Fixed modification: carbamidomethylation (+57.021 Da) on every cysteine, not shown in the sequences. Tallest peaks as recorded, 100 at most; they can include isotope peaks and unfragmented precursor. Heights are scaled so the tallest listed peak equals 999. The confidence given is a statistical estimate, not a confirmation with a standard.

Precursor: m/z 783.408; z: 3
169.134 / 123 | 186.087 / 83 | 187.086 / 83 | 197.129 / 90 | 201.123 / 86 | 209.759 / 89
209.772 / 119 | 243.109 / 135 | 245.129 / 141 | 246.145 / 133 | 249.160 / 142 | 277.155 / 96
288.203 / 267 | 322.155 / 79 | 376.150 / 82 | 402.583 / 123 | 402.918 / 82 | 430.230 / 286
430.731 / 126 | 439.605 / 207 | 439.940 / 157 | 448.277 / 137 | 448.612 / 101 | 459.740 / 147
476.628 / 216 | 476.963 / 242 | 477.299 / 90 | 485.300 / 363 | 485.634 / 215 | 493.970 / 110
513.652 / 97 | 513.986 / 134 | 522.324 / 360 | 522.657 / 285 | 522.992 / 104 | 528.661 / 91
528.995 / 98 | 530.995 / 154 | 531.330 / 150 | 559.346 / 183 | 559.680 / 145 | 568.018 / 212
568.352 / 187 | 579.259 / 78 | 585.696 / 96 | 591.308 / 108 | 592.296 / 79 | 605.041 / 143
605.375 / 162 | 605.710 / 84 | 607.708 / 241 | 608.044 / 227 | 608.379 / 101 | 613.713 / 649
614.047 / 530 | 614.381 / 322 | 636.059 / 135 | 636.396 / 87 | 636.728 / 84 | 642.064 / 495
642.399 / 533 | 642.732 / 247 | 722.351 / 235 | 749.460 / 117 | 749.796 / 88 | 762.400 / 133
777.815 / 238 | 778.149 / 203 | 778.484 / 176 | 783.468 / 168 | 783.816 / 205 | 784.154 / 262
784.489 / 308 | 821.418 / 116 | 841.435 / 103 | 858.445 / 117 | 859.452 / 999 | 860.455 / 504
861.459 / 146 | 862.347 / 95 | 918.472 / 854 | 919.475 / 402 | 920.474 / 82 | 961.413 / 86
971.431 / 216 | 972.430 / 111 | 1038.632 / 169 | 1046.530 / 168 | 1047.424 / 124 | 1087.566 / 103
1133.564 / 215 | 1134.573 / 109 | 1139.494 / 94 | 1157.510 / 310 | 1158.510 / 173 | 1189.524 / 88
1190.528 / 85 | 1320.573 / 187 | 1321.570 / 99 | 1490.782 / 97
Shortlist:
- GNAAFIQGVPFLSGAPVMSTDLR: very high, 99%
Chemical formula: C105H166N28O31S
Explained intensity: 16%
Bonds covered: 9 of 22
Marked peaks: 918.47 (y(8)), 919.48 (y(8) isotope), 288.20 (y(2)), 722.35 (y(6)), 1133.56 (y(11)), 1046.53 (y(10)), 459.74 (y(8)^2), 243.11 (b(3)), 858.45 (b(9)), 821.42 (y(7)), 1134.57 (y(11) isotope), 591.31 (y(5)), 920.47 (y(8) 2nd isotope)

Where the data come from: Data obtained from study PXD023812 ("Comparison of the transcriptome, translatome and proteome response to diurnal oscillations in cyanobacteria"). Biological source: Synechocystis sp. PCC 6803 substr. GT-I. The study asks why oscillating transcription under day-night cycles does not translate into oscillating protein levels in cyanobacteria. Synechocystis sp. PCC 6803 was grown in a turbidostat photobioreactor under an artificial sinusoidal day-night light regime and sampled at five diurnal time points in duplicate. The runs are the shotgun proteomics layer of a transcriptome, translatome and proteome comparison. Experimental condition: strain: PCC 6803 substrain GT-I; material: cells; medium: BG-11; setting: turbidostat photobioreactor, artificial day-night light regime, 7% CO2. The peptides come from proteins digested with trypsin. Fragment spectra were generated by HCD and measured on Q Exactive HF.